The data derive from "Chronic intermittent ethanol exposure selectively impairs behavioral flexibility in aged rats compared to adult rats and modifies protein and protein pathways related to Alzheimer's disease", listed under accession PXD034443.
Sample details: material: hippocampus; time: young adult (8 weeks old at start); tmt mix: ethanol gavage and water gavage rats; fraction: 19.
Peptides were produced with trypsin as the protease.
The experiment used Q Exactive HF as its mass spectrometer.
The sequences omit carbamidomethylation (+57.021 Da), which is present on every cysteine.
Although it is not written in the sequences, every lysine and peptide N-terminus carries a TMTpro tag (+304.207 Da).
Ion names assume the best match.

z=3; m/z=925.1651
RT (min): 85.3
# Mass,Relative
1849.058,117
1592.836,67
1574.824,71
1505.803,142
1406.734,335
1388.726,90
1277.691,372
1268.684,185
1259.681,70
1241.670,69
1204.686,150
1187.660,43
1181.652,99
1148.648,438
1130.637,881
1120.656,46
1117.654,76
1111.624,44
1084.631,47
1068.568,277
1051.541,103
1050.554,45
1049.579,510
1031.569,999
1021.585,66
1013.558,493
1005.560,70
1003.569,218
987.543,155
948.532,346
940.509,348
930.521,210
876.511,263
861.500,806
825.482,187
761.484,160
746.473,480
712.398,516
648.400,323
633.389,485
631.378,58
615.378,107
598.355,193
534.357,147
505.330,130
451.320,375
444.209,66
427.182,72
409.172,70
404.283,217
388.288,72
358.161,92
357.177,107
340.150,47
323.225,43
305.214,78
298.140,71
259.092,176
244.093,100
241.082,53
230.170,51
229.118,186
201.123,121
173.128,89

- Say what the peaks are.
  451.32 y1 +K, 598.36 y2 +M[Oxidation], 712.40 y3 +N, 825.48 y4 +I, 940.51 y5 +D, 1068.57 y6 +Q, 1181.65 y7 +L, 1268.68 y8 +S, 404.28 b1 +V, 505.33 b2 +T, 633.39 b3 +Q, 746.47 b4 +L, 861.50 b5 +D, 948.53 b6 +S, 1049.58 b7 +T, 1148.65 b8 +V, 1277.69 b9 +E, 1406.73 b10 +E, 1505.80 b11 +V, 1592.84 b12 +S, 534.36 y2-CH4SO, 648.40 y3-CH4SO, 761.48 y4-CH4SO, 876.51 y5-CH4SO, 1050.55 y6-H2O, 1051.54 y6-NH3, 1117.65 y7-CH4SO, 1204.69 y8-CH4SO, 615.38 b3-H2O, 930.52 b6-H2O, 1031.57 b7-H2O, 1130.64 b8-H2O, 1259.68 b9-H2O, 1388.73 b10-H2O, 1574.82 b12-H2O, 1021.59 a7, 1120.66 a8, 173.13 internal TV-CO, 201.12 internal TV, 229.12 internal LD, 241.08 internal EE-H2O, 244.09 internal QD, 259.09 internal EE, 340.15 internal VEE-H2O, 357.18 internal QLD, 358.16 internal VEE, 444.21 internal QLDS, 305.21 whole tag

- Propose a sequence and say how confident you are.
  VTQLDSTVEEVSLQDINM[Oxidation]K
How sure: near certain, 99%